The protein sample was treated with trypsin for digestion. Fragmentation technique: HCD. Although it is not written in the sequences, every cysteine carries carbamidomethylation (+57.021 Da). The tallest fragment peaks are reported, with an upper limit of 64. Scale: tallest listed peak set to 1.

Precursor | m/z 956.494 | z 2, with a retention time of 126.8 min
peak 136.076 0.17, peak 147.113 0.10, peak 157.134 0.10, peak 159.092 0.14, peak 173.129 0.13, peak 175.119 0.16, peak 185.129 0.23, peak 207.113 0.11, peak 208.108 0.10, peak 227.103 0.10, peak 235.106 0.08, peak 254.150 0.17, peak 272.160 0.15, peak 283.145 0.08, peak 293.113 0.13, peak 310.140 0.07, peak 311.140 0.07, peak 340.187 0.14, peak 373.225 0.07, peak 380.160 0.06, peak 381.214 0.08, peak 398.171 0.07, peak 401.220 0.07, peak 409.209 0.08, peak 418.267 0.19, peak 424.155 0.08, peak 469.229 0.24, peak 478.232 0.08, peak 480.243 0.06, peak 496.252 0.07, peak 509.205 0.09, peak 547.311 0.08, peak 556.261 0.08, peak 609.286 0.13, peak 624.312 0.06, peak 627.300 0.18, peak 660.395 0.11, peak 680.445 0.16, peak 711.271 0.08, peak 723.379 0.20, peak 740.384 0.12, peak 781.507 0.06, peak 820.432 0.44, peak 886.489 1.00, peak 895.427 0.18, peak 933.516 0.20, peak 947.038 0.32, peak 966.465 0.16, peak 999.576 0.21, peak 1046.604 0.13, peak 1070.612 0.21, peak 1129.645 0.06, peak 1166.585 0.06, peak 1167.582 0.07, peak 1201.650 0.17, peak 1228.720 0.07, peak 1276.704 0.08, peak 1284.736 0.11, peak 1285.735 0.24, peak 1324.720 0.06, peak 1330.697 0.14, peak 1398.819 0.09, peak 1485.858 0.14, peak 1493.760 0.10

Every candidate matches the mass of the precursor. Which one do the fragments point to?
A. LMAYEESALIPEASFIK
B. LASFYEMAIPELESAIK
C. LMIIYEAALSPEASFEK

Option B.

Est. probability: 0.99
Peaks accounted for: 147.113 y1 | 418.267 y4 | 547.311 y5 | 660.395 y6 | 886.489 y8 | 999.576 y9 | 1070.612 y10 | 1201.650 y11 | 1330.697 y12 | 1493.760 y13 | 185.129 b2 | 272.160 b3 | 254.150 b3-18 | 401.220 b4-18 | 157.134 a2 | 340.187 IPE internal | 380.160 SFY-18 internal | 398.171 SFY internal | 424.155 YEM internal | 469.229 PELE internal | 556.261 PELES internal | 627.300 PELESA internal | 136.076 Imm-Y